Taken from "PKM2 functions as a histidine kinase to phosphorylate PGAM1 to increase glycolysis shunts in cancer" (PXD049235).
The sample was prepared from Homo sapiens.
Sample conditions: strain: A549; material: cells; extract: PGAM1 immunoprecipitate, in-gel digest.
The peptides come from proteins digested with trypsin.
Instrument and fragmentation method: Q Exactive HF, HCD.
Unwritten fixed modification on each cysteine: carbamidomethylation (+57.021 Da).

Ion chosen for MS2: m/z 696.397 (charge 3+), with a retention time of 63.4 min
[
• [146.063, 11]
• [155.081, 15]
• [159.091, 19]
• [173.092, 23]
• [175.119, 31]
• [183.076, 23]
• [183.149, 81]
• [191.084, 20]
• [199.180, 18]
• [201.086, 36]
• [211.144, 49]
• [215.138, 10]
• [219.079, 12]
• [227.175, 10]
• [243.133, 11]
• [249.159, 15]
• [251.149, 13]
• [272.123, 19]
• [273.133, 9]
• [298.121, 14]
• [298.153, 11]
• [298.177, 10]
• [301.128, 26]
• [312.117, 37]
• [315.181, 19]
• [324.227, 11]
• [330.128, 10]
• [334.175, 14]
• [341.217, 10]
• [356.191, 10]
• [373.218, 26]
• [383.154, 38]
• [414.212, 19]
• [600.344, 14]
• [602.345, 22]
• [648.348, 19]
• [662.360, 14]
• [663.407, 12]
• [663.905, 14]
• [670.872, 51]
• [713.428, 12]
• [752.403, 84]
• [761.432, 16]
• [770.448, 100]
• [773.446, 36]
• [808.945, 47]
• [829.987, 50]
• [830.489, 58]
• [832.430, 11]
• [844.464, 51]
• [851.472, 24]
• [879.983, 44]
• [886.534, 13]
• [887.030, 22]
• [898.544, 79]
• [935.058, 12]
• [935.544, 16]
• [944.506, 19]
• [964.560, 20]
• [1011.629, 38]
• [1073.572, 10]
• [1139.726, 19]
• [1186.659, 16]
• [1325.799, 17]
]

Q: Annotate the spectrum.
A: 159.091 = Imm-W | 175.119 = y1 | 191.084 = a2 | 219.079 = b2 | 298.121 = b3-18 | 298.177 = int SPI | 324.227 = int PIL | 334.175 = int LGY | 341.217 = int LVQ | 356.191 = y3-17 | 373.218 = y3 | 600.344 = y5 | 663.407 = y11^2 | 663.905 = y11^2 M+1 | 713.428 = y6 | 770.448 = y7 | 773.446 = y13^2 | 829.987 = y14^2 | 830.489 = y14^2 M+1 | 886.534 = y15^2 | 887.030 = y15^2 M+1 | 898.544 = y8 | 935.058 = y16^2 | 1011.629 = y9 | 1139.726 = y10 | 1325.799 = y11

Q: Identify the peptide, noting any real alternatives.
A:
#1 MSPILGYWKIKGLVQPTR, firm, 99%

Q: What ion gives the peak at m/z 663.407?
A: m/z 663.407 is identified as y11^2, representing the last 11 residues (WKIKGLVQPTR), charge 2+.

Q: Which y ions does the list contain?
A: y1, y3, y5, y6, y7, y8, y9, y10, y11, y13, y14, y15 and y16.

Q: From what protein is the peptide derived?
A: Glutathione S-transferase class-mu 26 kDa isozyme (P08515, Schistosoma japonicum), residues 1 to 18.